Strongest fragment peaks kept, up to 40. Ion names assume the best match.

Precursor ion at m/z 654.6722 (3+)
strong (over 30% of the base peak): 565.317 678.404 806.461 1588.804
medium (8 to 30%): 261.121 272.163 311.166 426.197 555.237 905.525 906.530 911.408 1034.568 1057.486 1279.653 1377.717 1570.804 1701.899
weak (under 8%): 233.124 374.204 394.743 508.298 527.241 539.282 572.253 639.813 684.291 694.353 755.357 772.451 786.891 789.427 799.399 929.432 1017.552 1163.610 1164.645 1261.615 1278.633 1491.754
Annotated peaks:
508.298,y4
565.317,y5
678.404,y6
806.461,y7
905.525,y8
1034.568,y9
1163.610,y10
1278.633,y11
1377.717,y12
1491.754,y13
1588.804,y14
1701.899,y15
261.121,b2
374.204,b3
799.399,b7
1057.486,b9
789.427,y7-NH3
1017.552,y9-NH3
1261.615,y11-NH3
1570.804,y14-H2O
911.408,b8-NH3
233.124,a2
426.197,internal-PNVD
555.237,internal-PNVDE
906.530,y8 isotope
Top candidate: PYLPNVDEEVQIGHVPR [confident, 99%]
Mods: none
Formula: C88H136N24O27
Monoisotopic mass: 1961.0007 Da
Explained intensity: 83%
Backbone bonds with an ion: 12 of 16
Protein match: Fibronectin (Fn1, P11276)
Stretches of unproven order: P1-Y2, H14-R17

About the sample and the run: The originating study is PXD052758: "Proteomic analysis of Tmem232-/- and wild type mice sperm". The origin of the sample is Mus musculus. Digestion protease: trypsin. Run on timsTOF Pro. Processing: isotope clusters collapsed and converted to charge 1; other peaks left as measured.